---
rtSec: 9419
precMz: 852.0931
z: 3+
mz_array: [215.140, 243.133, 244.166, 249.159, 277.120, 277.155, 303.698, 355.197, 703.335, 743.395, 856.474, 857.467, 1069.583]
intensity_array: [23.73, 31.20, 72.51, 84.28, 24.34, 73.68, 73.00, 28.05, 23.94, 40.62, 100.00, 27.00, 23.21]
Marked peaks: 244.166 = y2; 743.395 = y6; 856.474 = y7; 1069.583 = y9; 277.155 = b2; 355.197 = y3-NH3; 249.159 = a2; 215.140 = int. LT; 243.133 = int. IE; 277.120 = int. FE
Putative peptide: LYFEPLTFEDVMNVIELEQPK [0.90]
PTMs: none
Formula: C119H180N24O36S
Calculated monoisotopic mass: 2553.2713 Da
Precursor mass error: -5.4 ppm
Explained intensity: 80%
Bonds covered: 5 of 20
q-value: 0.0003
Protein: Carbamoyl phosphate synthase large chain (carB, Q8DUP3)
Neutral mass: 2553.257 Da
Residues whose order the peaks leave open: L1-Y2, F3-M12, N13-V14, E16-Q19, P20-K21

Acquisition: The sample was prepared from Streptococcus mutans serotype C. Recorded for this sample: material: cytoplasmic membrane; medium: Terleckyj defined medium; genotype: sfp deletion. Protein digestion was performed with trypsin. Spectra were acquired on Q Exactive HF.